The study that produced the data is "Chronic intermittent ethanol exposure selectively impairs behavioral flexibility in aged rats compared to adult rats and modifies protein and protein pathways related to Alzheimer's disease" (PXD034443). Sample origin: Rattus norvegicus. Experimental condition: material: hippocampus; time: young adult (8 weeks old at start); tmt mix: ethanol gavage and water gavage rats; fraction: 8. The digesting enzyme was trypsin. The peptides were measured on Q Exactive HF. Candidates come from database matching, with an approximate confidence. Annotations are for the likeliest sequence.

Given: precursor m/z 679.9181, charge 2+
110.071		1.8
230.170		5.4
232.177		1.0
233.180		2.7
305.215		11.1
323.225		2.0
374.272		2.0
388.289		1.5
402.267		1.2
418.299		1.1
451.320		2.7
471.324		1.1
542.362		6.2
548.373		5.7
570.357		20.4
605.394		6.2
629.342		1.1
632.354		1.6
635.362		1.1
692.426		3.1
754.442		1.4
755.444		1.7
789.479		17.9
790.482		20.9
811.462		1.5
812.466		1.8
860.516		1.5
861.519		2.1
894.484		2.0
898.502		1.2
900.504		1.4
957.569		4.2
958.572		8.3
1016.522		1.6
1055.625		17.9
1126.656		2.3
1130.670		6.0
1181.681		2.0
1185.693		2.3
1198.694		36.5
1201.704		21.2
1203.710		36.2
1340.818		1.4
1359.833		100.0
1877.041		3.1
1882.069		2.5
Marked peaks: y1 +K(+304.21) = 451.320; y2 +P = 548.373; y3 +G = 605.394; y4 +S = 692.426; y5 +P = 789.479; y6 +A = 860.516; y7 +P = 957.569; b1 +(+304.21)-P = 402.267; b3 +PA = 570.357; b5 +PS = 754.442; b6 +G = 811.462; a1 = 374.272; a2 = 471.324; a3 = 542.362; intact tag = 305.215
Top hit: (+304.21)-PPAPSGPK(+304.21) [99%]
Modified residues: a TMTpro tag on the N-terminus and a TMTpro tag on K8 | Molecular formula: C50[13C]14H105N11[15N]4O16 | Calculated monoisotopic mass: 1357.8215 Da | Precursor error: +0.1 ppm | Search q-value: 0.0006 | Protein match: Protein piccolo (Pclo, Q9JKS6) | Position in protein: 1077-1084 | Species: Rattus norvegicus | Termini: one end was not made by the enzyme | Order not fixed by the main ion series: none